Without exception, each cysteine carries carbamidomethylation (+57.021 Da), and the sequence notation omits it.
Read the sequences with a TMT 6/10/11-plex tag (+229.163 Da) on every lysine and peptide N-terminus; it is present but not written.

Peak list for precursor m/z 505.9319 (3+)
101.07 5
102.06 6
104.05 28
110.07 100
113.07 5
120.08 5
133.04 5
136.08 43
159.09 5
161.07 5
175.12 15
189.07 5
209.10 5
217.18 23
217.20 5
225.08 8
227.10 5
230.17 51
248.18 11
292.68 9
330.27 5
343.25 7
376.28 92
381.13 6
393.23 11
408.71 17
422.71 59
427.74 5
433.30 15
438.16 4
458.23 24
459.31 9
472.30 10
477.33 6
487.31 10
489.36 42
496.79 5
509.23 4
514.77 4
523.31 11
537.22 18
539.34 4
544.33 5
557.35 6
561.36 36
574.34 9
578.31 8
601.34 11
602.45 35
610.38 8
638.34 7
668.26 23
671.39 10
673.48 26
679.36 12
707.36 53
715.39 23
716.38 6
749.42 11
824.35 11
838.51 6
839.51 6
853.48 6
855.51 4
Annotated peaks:
ion	m/z
y1	376.28
y2	523.31
y3	638.34
y5++	458.23
b1	343.25
b2	472.30
b3	601.34
b4	715.39
y2-CH4SO	459.31
y3-CH4SO	574.34
E immonium	102.06
M immonium	104.05
Y immonium	136.08
cleaved tag	230.17
Top candidate: LEENYDM[Oxidation]K
How sure: very strong, 99%
Modified residues: oxidation on M7 | Chemical formula: C60[13C]8H108N12[15N]2O22S | Precursor mass error: +3.1 ppm | Cleavages seen: 7 of 7 | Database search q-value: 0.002 | Protein: Serpin B6 (Serpinb6a, A0ABK0LM84) | Organism: Rattus norvegicus | Precursor neutral mass: 1514.774 Da | Stretches of unproven order: none

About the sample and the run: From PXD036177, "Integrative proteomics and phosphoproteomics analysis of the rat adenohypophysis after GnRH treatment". The origin of the sample is Rattus norvegicus. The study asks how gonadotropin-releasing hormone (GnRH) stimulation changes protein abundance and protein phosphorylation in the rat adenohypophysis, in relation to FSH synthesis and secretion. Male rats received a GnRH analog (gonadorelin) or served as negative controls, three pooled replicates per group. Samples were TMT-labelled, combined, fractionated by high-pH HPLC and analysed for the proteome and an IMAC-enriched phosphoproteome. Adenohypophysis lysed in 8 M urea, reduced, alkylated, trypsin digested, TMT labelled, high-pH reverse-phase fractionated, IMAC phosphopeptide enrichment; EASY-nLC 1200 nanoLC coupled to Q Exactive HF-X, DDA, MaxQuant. The proteins had been digested by trypsin. Fragmentation = HCD.